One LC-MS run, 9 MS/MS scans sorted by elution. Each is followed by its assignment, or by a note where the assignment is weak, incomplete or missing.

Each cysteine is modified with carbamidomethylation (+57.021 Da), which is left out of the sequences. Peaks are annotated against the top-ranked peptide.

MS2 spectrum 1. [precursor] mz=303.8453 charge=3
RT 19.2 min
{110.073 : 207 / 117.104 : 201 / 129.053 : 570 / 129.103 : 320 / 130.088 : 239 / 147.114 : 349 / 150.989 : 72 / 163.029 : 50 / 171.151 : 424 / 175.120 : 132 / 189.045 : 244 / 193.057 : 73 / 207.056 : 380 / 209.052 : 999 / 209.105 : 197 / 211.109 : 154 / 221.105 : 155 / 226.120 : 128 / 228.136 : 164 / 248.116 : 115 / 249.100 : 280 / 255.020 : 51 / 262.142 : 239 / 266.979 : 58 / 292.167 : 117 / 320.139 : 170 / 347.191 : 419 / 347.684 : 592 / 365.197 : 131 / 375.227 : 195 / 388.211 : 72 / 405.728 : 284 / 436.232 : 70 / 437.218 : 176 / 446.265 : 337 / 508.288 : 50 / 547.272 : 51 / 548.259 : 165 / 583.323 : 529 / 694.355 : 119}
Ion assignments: y1+ at 147.11 | y2+ at 262.14 | y3+ at 375.23 | y4+ at 446.27 | y5+ at 583.32 | y5++ at 292.17 | y7++ at 405.73 | y1-H2O+ at 129.10 | y1-NH3+ at 130.09 | y6-NH3+ at 694.36 | y6-H2O++ at 347.19 | y6-NH3++ at 347.68 | a2+ at 171.15 | int. HA at 209.11 | int. VQ at 228.14 | int. VQH at 365.20 | int. VQHA at 436.23 | int. HALD at 437.22 | imm. H at 110.07
Candidate: VVQHALDK, 99%
Error: +6.7 ppm

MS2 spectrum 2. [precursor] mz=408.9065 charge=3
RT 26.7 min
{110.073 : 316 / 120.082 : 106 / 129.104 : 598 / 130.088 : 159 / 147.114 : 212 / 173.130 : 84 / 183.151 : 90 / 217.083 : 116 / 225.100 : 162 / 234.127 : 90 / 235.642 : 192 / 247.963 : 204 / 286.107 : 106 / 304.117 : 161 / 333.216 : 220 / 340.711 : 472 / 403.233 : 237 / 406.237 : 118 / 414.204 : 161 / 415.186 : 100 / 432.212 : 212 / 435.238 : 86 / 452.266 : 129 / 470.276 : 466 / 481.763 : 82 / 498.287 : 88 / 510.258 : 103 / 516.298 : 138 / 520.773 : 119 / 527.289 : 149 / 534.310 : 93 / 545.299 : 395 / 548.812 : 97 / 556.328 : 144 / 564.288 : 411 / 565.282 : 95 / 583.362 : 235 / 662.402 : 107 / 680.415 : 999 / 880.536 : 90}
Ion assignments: y1+ at 147.11 | y3+ at 333.22 | y4+ at 470.28 | y4++ at 235.64 | y5+ at 583.36 | y6+ at 680.42 | y6++ at 340.71 | y8+ at 880.54 | y9++ at 498.29 | y10++ at 548.81 | b4+ at 432.21 | b5+ at 545.30 | y1-H2O+ at 129.10 | y1-NH3+ at 130.09 | y4-H2O+ at 452.27 | y6-H2O+ at 662.40 | b4-H2O+ at 414.20 | b4-NH3+ at 415.19 | b5-H2O+ at 527.29 | parent-NH3+++ at 403.23 | int. TN[+0.9840] at 217.08 | int. HS at 225.10 | int. TN[+0.9840]S-H2O at 286.11 | int. TN[+0.9840]S at 304.12 | int. PLHS at 435.24 | int. PLHSV at 534.31 | imm. H at 110.07
Candidate: KTN[+0.9840]SLPLHSVK, 99%
Error: +8.4 ppm

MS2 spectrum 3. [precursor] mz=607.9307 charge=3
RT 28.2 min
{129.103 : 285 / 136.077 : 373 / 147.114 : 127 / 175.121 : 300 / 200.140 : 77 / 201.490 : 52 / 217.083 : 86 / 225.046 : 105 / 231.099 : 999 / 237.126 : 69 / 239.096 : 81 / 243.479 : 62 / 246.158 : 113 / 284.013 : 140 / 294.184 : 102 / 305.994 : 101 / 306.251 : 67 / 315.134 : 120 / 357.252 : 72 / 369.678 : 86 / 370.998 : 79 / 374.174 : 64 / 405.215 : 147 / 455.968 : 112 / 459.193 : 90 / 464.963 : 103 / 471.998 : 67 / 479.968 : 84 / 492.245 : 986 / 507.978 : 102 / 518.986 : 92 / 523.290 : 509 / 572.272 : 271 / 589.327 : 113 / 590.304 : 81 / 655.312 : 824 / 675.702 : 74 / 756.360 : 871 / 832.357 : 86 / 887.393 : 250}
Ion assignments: y1+ at 175.12 | y3+ at 405.22 | y4+ at 492.25 | y5+ at 655.31 | y6+ at 756.36 | y7+ at 887.39 | b2+ at 200.14 | b5+ at 572.27 | y6-H2O++ at 369.68 | b8-H2O++ at 459.19 | int. ES at 217.08 | int. TE at 231.10 | imm. Y at 136.08
Candidate: KADEQM[+15.9949]ESMTYSTER, 55% / KADEQMESM[+15.9949]TYSTER, 45%

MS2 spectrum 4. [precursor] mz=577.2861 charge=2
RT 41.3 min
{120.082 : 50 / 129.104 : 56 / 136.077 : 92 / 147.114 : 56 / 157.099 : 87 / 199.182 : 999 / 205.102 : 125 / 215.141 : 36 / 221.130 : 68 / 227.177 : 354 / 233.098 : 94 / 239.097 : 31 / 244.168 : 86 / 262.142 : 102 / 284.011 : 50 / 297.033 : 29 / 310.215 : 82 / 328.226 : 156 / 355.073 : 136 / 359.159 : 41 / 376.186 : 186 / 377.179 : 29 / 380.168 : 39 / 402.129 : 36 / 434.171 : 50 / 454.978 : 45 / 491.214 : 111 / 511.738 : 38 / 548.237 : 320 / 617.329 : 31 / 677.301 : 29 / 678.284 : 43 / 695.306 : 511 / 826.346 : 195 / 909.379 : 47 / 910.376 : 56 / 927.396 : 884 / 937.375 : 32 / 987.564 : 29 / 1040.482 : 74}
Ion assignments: y1+ at 147.11 | y2+ at 262.14 | y3+ at 376.19 | y4+ at 491.21 | y5+ at 548.24 | y6+ at 695.31 | y7+ at 826.35 | y8+ at 927.40 | y9+ at 1040.48 | b2+ at 227.18 | b3+ at 328.23 | y1-H2O+ at 129.10 | y3-NH3+ at 359.16 | y6-H2O+ at 677.30 | y6-NH3+ at 678.28 | y8-H2O+ at 909.38 | y8-NH3+ at 910.38 | y9-H2O++ at 511.74 | b3-H2O+ at 310.22 | a2+ at 199.18 | int. TM-CO at 205.10 | int. IT at 215.14 | int. TM at 233.10 | int. TMF at 380.17 | int. GN[+0.9840]ND at 402.13 | int. FGN[+0.9840]N at 434.17 | imm. F at 120.08
Candidate: IITMFGN[+0.9840]NDK, 98%
Error: +7.9 ppm

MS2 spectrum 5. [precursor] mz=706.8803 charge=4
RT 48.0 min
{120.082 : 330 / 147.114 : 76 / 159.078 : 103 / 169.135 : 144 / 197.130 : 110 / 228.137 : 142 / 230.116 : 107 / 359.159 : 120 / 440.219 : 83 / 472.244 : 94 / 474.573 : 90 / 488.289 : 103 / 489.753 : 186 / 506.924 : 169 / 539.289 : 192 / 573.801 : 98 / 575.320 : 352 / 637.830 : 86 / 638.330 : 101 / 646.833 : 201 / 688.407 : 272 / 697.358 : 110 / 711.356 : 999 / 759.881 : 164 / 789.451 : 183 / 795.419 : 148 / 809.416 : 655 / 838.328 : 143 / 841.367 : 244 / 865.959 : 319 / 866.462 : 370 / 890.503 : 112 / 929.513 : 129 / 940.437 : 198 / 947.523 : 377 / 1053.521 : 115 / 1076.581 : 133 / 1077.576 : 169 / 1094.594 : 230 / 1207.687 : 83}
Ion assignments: y1+ at 147.11 | y4+ at 488.29 | y5+ at 575.32 | y6+ at 688.41 | y7+ at 789.45 | y8+ at 890.50 | y9+ at 947.52 | y10+ at 1094.59 | y11+ at 1207.69 | b7++ at 440.22 | b8++ at 489.75 | b9+ at 1077.58 | b9++ at 539.29 | b11++ at 646.83 | b12++ at 711.36 | b12+++ at 474.57 | b13++ at 759.88 | b13+++ at 506.92 | b14++ at 809.42 | b15++ at 865.96 | y9-H2O+ at 929.51 | y10-H2O+ at 1076.58 | b10-H2O++ at 573.80 | b11-H2O++ at 637.83 | int. GT at 159.08 | int. PV-CO at 169.14 | int. PV at 197.13 | int. NI at 228.14 | imm. F at 120.08 | b11-H2O++ isotope at 638.33 | b15++ isotope at 866.46
Candidate: HYRDHIGVVSQEPVLFGTTISNNIK, 99%
Error: +9.0 ppm

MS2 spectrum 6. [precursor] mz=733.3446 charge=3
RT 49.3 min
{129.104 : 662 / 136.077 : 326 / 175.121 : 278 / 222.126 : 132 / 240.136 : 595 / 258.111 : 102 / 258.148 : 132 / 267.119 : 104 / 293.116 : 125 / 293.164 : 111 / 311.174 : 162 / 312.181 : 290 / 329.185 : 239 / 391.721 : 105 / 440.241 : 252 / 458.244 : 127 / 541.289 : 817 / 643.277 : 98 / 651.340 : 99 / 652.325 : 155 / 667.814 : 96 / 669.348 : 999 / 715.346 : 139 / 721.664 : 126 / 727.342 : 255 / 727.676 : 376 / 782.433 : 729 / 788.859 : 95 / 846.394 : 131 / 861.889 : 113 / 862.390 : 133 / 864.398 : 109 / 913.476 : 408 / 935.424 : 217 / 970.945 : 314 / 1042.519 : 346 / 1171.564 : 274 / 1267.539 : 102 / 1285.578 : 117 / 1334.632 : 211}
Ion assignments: y1+ at 175.12 | y2+ at 312.18 | y3+ at 440.24 | y4+ at 541.29 | y5+ at 669.35 | y6+ at 782.43 | y6++ at 391.72 | y7+ at 913.48 | y8+ at 1042.52 | y9+ at 1171.56 | y10+ at 1334.63 | y10++ at 667.81 | y13++ at 861.89 | y14++ at 935.42 | y15++ at 970.95 | b2+ at 258.15 | b3+ at 329.19 | b7+ at 864.40 | b10++ at 643.28 | y5-H2O+ at 651.34 | y5-NH3+ at 652.33 | y12-NH3++ at 788.86 | b2-H2O+ at 240.14 | b3-H2O+ at 311.17 | b4-H2O+ at 458.24 | b6-H2O+ at 715.35 | b7-H2O+ at 846.39 | b10-H2O+ at 1267.54 | parent-H2O+++ at 727.34 | parent-NH3+++ at 727.68 | int. EQ at 258.11 | int. YE at 293.12 | imm. Y at 136.08 | y13++ isotope at 862.39
Candidate: EKAFEQMYEEMLQTQHR, 99%
Error: +8.5 ppm

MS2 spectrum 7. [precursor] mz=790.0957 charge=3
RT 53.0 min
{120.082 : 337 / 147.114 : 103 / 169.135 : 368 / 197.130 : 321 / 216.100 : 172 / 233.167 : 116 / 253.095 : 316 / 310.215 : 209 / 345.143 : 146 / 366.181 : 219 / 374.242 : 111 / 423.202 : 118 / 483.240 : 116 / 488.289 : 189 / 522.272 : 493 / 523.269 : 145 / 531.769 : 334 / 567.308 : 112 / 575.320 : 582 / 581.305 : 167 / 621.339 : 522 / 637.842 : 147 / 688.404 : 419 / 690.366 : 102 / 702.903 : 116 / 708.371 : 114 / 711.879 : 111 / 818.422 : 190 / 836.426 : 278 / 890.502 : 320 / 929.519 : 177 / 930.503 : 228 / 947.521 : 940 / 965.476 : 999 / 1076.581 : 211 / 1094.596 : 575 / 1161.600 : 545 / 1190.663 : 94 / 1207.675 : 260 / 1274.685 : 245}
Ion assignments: y1+ at 147.11 | y3+ at 374.24 | y4+ at 488.29 | y5+ at 575.32 | y6+ at 688.40 | y8+ at 890.50 | y9+ at 947.52 | y10+ at 1094.60 | y11+ at 1207.68 | b2+ at 253.10 | b3+ at 366.18 | b4+ at 423.20 | b5+ at 522.27 | b6+ at 621.34 | b7+ at 708.37 | b8+ at 836.43 | b9+ at 965.48 | b9++ at 483.24 | b10++ at 531.77 | b11+ at 1161.60 | b11++ at 581.31 | b12+ at 1274.69 | b12++ at 637.84 | y9-H2O+ at 929.52 | y9-NH3+ at 930.50 | y10-H2O+ at 1076.58 | y11-NH3+ at 1190.66 | b7-H2O+ at 690.37 | b8-H2O+ at 818.42 | int. PV-CO at 169.14 | int. PV at 197.13 | int. SQ at 216.10 | int. PVL at 310.22 | int. SQE at 345.14 | imm. F at 120.08
Candidate: DHIGVVSQEPVLFGTTISNNIK, 99%
Error: +9.2 ppm

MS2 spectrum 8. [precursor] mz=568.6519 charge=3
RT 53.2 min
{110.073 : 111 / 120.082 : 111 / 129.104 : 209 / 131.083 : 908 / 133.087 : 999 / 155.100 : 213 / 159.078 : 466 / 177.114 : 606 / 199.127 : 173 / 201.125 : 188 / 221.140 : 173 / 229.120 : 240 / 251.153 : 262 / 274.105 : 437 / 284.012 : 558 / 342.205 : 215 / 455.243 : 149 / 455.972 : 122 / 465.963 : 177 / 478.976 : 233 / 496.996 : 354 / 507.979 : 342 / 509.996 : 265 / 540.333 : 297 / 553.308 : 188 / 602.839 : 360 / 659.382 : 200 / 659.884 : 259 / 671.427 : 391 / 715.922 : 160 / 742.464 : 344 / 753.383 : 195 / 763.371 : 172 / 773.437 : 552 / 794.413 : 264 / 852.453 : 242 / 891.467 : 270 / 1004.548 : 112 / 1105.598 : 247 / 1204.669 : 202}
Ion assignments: y7+ at 763.37 | y8+ at 891.47 | y9+ at 1004.55 | y10+ at 1105.60 | y10++ at 553.31 | y11+ at 1204.67 | y11++ at 602.84 | y12++ at 659.38 | y13++ at 715.92 | y14++ at 773.44 | b2+ at 159.08 | b3+ at 274.11 | y1-H2O+ at 129.10 | a2+ at 131.08 | int. DLI at 342.21 | y12++ isotope at 659.88
Candidate: SADLIVTLKDGMLAEK, 99%
Error: +9.6 ppm

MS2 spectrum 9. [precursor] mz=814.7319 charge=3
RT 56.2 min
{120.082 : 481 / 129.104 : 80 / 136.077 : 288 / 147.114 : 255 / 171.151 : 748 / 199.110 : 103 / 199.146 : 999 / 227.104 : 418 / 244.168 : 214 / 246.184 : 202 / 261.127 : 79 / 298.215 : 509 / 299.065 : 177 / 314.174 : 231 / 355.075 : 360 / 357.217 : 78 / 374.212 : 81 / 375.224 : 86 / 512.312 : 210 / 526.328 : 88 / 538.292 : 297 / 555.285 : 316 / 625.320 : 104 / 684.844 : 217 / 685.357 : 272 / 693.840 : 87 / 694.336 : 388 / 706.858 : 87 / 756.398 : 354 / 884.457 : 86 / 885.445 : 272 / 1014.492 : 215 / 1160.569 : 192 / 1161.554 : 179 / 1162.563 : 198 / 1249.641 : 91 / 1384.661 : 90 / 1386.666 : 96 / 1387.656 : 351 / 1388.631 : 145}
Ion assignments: y1+ at 147.11 | y2+ at 246.18 | y3+ at 375.22 | y4+ at 538.29 | y5+ at 685.36 | y6+ at 756.40 | y7+ at 885.45 | y8+ at 1014.49 | y9+ at 1161.55 | y11+ at 1387.66 | y11++ at 694.34 | b2+ at 199.15 | b3+ at 298.22 | b5+ at 512.31 | y1-H2O+ at 129.10 | y3-H2O+ at 357.22 | a2+ at 171.15 | int. PE-CO at 199.11 | int. PE at 227.10 | int. VVD at 314.17 | imm. F at 120.08 | imm. Y at 136.08 | y9+ isotope at 1162.56
Candidate: VVVVDINDNSPEFEQ[+0.9840]AFYEVK, 98%
Error: +4.1 ppm

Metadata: Species sampled: Homo sapiens. enzyme=trypsin. Fragmentation by HCD.